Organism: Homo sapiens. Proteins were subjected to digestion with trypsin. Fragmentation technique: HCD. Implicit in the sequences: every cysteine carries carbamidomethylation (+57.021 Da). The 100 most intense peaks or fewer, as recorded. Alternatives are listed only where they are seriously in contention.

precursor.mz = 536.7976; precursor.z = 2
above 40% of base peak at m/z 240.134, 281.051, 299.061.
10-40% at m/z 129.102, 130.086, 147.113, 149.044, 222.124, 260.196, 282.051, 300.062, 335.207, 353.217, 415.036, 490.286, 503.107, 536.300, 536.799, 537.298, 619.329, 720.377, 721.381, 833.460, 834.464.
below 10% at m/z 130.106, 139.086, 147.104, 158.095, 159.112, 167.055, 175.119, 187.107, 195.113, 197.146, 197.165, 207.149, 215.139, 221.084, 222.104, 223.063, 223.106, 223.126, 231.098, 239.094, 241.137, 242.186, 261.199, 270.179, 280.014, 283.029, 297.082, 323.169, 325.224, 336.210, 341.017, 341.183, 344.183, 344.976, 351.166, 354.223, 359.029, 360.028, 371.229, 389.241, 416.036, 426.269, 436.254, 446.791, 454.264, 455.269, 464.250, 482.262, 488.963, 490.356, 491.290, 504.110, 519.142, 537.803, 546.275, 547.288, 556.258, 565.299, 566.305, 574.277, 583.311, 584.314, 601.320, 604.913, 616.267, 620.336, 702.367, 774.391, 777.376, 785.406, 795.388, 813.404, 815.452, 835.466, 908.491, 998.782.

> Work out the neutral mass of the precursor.
1071.581 Da, i.e. (m/z − 1.00728) × 2.

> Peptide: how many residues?
Peptide length = 9 residues.

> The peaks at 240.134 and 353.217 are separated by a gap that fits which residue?
The match is leucine or isoleucine (L/I): gap 113.083, residue mass 113.084.

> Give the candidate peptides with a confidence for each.
[Gln->pyro-Glu]-QKLTETELK (confident, 99%)

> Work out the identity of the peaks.
y1-H2O+ 129.102, y1-NH3+ 130.086, y1-H2O+ M+1 130.106, y1+ 147.113, LT internal 215.139, b2-H2O+ 222.124, b2-NH3+ 223.106, b2-H2O+ M+1 223.126, TE internal 231.098, b2+ 240.134, b2+ M+1 241.137, y2-H2O+ 242.186, y2+ 260.196, y2+ M+1 261.199, a3+ 325.224, b3-H2O+ 335.207, b3-H2O+ M+1 336.210, LTE internal 344.183, b3+ 353.217, b3+ M+1 354.223, y3-H2O+ 371.229, y3+ 389.241, a4+ 426.269, b4-H2O+ 436.254, b4+ 454.264, b4+ M+1 455.269, y4+ 490.286, y4+ M+1 491.290, prec++ 536.799, prec++ M+1 537.298, prec++ M+2 537.803, b5-H2O+ 565.299, b5-H2O+ M+1 566.305, b5+ 583.311, b5+ M+1 584.314, y5-H2O+ 601.320, y5+ 619.329, y5+ M+1 620.336, y6-H2O+ 702.367, y6+ 720.377, y6+ M+1 721.381, a7+ 785.406, b7-H2O+ 795.388, b7+ 813.404, y7-H2O+ 815.452, y7+ 833.460, y7+ M+1 834.464, y7+ M+2 835.466

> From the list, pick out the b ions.
b2, b3, b4, b5 and b7.

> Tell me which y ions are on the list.
y1, y2, y3, y4, y5, y6 and y7.

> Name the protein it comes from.
cTAGE family member 15 (CTAGE15, A4D2H0), residues 488 to 496; number of other genes with the same peptide: 4.